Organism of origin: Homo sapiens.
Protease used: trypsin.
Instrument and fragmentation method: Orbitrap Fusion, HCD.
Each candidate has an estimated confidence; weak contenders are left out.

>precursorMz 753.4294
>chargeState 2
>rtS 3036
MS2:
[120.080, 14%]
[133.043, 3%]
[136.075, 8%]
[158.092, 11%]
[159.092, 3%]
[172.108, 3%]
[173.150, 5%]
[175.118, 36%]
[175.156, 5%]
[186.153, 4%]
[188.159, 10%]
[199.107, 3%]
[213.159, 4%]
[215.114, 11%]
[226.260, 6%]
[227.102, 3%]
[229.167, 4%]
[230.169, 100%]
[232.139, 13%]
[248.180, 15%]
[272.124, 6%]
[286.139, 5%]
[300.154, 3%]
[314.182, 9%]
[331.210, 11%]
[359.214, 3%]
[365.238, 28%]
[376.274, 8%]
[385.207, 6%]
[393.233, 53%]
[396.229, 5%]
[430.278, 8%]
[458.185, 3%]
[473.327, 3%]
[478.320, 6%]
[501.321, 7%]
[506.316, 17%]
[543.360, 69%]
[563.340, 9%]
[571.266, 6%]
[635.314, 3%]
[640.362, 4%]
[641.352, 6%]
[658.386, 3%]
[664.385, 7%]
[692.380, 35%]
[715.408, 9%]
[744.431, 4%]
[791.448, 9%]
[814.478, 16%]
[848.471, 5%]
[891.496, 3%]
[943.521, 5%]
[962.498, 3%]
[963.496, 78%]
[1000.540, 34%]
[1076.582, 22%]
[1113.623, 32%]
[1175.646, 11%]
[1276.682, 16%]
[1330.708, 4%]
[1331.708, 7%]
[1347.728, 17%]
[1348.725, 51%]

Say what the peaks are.
175.12 [y1 +R], 232.14 [y2 +G], 331.21 [y3 +V], 430.28 [y4 +V], 543.36 [y5 +I], 658.39 [y6 +D], 715.41 [y7 +G], 814.48 [y8 +V], 943.52 [y9 +E], 1000.54 [y10 +G], 1113.62 [y11 +I], 393.23 [b1 +(tmt)-Y], 506.32 [b2 +I], 563.34 [b3 +G], 692.38 [b4 +E], 791.45 [b5 +V], 848.47 [b6 +G], 963.50 [b7 +D], 1076.58 [b8 +I], 1175.65 [b9 +V], 158.09 [y1-NH3], 215.11 [y2-NH3], 314.18 [y3-NH3], 365.24 [a1], 478.32 [a2], 664.39 [a4], 213.16 [internal-IV], 272.12 [internal-VGD], 286.14 [internal-GEV], 300.15 [internal-IGE], 385.21 [internal-VGDI], 136.08 [imm Y], 230.17 [tag ion]

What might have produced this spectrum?
(tmt)-YIGEVGDIVVGR (99%)

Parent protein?
Exosome complex component RRP4 (EXOSC2, Q13868), residues 76 to 87.

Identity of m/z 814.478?
The peak at m/z 814.478 is assigned to y8, which represents the last 8 residues (VGDIVVGR), charge 1+.

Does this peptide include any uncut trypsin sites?
Missed sites: 0.